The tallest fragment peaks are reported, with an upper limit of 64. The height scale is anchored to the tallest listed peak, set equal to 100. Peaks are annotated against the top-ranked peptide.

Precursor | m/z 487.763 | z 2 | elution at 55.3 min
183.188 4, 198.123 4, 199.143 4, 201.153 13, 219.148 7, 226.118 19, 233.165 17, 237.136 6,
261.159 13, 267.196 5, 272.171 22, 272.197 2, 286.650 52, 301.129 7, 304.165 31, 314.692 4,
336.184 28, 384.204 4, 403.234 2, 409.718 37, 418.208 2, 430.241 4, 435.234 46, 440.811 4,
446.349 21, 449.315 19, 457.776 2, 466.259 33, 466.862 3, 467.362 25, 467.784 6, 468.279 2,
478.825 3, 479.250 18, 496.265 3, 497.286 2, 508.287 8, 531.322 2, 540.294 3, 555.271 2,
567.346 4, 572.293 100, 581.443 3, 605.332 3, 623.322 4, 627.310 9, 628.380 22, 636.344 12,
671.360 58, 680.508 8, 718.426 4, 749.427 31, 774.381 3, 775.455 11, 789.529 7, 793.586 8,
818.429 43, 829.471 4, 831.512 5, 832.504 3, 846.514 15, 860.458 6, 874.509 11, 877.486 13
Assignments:
272.171: y2 +PR
435.234: y3 +Y
572.293: y4 +H
286.650: y4++
671.360: y5 +V
336.184: y5++
818.429: y6 +F
409.718: y6++
304.165: b2 +(carb)-IF
403.234: b3 +V
540.294: b4 +H
418.208: y3-NH3
555.271: y4-NH3
479.250: precursor-NH3++
237.136: VH internal
301.129: HY internal
384.204: FVH internal
Ranking: {"(carb)-IFVHYPR": "almost certain, 99%"}
Elemental formula: C47H67N13O10 | Cleavages seen: 5 of 6

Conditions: The sample under study is from Homo sapiens. Proteins were digested with trypsin. The spectra were recorded with HCD fragmentation.